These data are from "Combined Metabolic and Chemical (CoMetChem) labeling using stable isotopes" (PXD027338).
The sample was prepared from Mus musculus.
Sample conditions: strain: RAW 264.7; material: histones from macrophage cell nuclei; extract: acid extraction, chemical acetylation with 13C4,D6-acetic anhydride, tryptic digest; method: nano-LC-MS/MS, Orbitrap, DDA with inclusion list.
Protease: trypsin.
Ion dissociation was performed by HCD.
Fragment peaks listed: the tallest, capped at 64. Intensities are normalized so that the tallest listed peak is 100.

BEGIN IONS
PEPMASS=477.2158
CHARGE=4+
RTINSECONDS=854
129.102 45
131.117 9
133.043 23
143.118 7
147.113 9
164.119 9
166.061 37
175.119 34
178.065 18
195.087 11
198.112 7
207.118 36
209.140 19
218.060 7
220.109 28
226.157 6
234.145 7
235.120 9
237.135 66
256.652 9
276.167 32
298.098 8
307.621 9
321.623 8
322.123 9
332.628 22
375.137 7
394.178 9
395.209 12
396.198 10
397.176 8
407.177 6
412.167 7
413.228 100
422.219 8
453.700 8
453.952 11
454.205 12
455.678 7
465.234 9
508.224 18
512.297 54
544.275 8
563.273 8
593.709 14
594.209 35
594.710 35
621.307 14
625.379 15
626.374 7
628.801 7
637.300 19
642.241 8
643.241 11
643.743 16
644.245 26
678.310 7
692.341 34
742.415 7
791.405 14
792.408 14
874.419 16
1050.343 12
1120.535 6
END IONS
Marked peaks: 133.043 (imm. C(cam)), 175.119 (y1), 198.112 (y3-18^2+), 207.118 (y3^2+), 209.140 (a2), 237.135 (b2), 256.652 (y4^2+), 276.167 (y2), 396.198 (y3-17), 413.228 (y3), 512.297 (y4), 625.379 (y5)
Rank 1: VHC(cam)C(cam)PHGASC(cam)DLVHTR - high, 90%
Formula: C76H120N28O24S3 | Theoretical neutral mass: 1904.8192 Da | Error: +7.8 ppm | Matched intensity: 37% | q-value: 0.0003 | Source protein: Progranulin (Grn, P28798) | Protein's organism: Mus musculus | Observed mass: 1904.834 Da